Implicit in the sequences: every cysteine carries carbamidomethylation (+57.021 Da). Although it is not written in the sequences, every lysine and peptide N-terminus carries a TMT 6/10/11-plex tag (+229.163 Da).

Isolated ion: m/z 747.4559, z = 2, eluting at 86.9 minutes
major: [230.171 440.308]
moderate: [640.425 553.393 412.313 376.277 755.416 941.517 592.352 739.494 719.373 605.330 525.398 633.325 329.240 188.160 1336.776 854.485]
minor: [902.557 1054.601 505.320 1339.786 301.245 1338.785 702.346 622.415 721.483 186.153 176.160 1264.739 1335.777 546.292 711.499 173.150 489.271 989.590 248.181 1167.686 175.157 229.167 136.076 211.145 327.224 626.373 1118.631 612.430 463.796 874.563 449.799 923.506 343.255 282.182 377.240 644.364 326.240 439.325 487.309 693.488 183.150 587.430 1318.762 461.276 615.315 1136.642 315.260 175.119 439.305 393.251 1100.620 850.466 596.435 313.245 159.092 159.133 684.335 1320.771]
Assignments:
- y1 +K, 376.277
- y2 +E, 505.320
- y3 +S, 592.352
- y4 +Y, 755.416
- y5 +V, 854.485
- y6 +S, 941.517
- y7 +I, 1054.601
- y8 +L, 1167.686
- b1 +P, 327.224
- b2 +L, 440.308
- b3 +I, 553.393
- b4 +S, 640.425
- b5 +V, 739.494
- b6 +Y, 902.557
- b7 +S, 989.590
- b8 +E, 1118.631
- y2-H2O, 487.309
- y6-H2O, 923.506
- b4-H2O, 622.415
- b5-H2O, 721.483
- b8-H2O, 1100.620
- a2, 412.313
- a3, 525.398
- a4, 612.430
- a5, 711.499
- a6, 874.563
- imm. Y, 136.076
- cleaved tag, 230.171
Top hit: PLISVYSEK
Certainty: 99%
Other contenders: none
Mods: only the fixed ones
Elemental formula: C64[13C]8H118N12[15N]2O19
Mass error: +4.4 ppm
Share of listed intensity explained: 70%
Protein: Large ribosomal subunit protein uL4 (Rpl4, Q9D8E6)
Protein positions: 6-14

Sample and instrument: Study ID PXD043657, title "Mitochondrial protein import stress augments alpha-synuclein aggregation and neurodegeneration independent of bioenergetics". Sample organism: Mus musculus. Conditions of this sample: material: spinal cord, Triton X-100 insoluble fraction; extract: 0.5% Triton X-100 insoluble fraction. Proteolytic enzyme: trypsin. Instrument of acquisition: Orbitrap Fusion Lumos.